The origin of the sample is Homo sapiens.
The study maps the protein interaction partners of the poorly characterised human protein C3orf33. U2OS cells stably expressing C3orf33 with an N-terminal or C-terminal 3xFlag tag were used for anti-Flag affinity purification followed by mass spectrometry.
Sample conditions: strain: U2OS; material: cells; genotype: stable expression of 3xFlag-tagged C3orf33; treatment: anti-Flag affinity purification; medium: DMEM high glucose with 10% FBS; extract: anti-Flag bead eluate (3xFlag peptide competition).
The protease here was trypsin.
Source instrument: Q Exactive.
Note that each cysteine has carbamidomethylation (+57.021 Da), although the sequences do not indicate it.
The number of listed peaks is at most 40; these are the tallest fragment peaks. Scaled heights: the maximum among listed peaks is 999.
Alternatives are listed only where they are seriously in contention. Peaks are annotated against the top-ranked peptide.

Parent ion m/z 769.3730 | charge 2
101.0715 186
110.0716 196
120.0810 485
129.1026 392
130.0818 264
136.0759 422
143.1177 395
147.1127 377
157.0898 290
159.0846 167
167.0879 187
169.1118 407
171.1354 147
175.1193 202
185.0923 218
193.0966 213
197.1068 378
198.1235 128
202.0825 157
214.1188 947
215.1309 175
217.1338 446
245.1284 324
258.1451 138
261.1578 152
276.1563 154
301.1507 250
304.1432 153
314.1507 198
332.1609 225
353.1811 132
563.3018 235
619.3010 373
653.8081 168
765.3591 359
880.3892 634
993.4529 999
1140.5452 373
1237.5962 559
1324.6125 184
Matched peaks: 147.11 y1 +K | 276.16 y2 +E | 563.30 y5 +SSL | 765.36 y7 +SD | 880.39 y8 +D | 1140.55 y10 +FL | 1237.60 y11 +P | 619.30 y11++ | 214.12 b2 +VN | 301.15 b3 +S | 129.10 y1-H2O | 258.15 y2-H2O | 653.81 y12-H2O++ | 185.09 internal-SP | 202.08 internal-NS | 217.13 internal-PF-CO | 245.13 internal-PF | 261.16 internal-FL | 314.15 internal-SPF-H2O | 332.16 internal-SPF | 120.08 imm F
Putative IDs:
  VNSPFLDSDSSLEK (0.99)
Mods: none | Matched intensity: 58% | Cleavages seen: 8 of 13 | Source protein: Very large A-kinase anchor protein (CRYBG3, Q68DQ2) | Residues: 1005-1018